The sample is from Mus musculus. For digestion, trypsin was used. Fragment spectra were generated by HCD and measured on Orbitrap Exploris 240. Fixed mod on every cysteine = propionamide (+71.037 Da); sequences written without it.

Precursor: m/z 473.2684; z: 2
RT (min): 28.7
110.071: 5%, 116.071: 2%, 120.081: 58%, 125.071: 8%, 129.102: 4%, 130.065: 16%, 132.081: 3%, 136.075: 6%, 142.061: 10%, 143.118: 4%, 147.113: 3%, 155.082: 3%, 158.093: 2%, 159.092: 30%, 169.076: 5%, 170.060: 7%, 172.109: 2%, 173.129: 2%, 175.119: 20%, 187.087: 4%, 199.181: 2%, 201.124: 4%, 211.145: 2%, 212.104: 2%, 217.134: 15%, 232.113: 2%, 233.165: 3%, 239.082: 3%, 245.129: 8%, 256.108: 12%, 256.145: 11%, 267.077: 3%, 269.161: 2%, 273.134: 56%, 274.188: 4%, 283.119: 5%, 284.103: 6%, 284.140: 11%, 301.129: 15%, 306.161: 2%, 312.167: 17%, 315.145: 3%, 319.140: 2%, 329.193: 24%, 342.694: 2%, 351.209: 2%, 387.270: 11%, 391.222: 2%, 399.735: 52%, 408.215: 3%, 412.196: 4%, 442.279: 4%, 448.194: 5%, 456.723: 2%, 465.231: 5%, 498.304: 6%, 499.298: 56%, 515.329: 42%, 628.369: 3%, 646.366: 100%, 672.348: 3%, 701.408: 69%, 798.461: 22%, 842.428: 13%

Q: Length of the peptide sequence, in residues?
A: Number of residues: 7.

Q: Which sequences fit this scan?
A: FPWQLVR
Confidence: firm, 99%

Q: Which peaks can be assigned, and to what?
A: F immonium = 120.081; y1-NH3 = 158.093; W immonium = 159.092; y1 = 175.119; a2 = 217.134; b2 = 245.129; internal PW-CO = 256.145; y2 = 274.188; internal PW = 284.140; internal WQ = 315.145; y5-NH3 2+ = 342.694; y5 2+ = 351.209; y3 = 387.270; y6-NH3 2+ = 391.222; y6 2+ = 399.735; internal PWQ = 412.196; y4-NH3 = 498.304; y4 = 515.329; b5 = 672.348; y5 = 701.408; y6 = 798.461

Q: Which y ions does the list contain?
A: y1, y2, y3, y4, y5 and y6.